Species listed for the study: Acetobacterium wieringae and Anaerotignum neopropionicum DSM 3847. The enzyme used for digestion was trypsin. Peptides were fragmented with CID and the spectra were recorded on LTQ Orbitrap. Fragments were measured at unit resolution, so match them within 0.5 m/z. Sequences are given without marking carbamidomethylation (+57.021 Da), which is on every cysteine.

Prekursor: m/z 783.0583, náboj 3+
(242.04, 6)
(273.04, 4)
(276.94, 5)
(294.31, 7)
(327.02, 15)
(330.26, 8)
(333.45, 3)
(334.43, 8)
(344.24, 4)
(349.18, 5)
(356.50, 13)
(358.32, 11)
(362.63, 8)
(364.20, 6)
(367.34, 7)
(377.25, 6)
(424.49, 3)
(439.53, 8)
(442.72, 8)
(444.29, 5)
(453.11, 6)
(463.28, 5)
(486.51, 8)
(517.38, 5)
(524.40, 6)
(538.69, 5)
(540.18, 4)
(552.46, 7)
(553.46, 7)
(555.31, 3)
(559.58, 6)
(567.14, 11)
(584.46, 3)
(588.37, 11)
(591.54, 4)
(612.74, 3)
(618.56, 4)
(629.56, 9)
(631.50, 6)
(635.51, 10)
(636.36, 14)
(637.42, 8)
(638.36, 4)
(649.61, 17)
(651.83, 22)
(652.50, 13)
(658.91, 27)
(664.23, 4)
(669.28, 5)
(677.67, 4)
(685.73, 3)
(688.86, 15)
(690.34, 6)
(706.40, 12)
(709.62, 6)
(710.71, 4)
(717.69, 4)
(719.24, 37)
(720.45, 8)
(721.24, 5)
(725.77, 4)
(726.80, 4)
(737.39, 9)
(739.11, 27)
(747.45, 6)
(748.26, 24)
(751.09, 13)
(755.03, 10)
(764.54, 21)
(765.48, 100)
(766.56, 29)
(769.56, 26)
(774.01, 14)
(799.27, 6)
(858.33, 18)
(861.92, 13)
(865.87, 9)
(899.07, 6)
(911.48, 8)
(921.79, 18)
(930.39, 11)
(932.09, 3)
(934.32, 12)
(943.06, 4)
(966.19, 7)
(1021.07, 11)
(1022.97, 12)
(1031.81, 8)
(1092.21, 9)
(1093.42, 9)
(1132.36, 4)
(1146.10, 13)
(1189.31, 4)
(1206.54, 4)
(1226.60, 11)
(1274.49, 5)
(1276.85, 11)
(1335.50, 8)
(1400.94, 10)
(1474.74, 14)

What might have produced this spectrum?
TM(ox)KEDLPLEENVAEVVANAMK
Probability correct: 85%
Competing matches: none of these (15%)

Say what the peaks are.
658.91: b11++
858.33: b15++
921.79: y17++
706.40: a6
1092.21: b20-H2O++
377.25: b3
463.28: y4
943.06: b17++

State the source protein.
Glutamine synthetase type III (FXB42_03820, A0A5D0WUB8, Acetobacterium wieringae), residues 36 to 56; it is shared, with other genes numbering 2.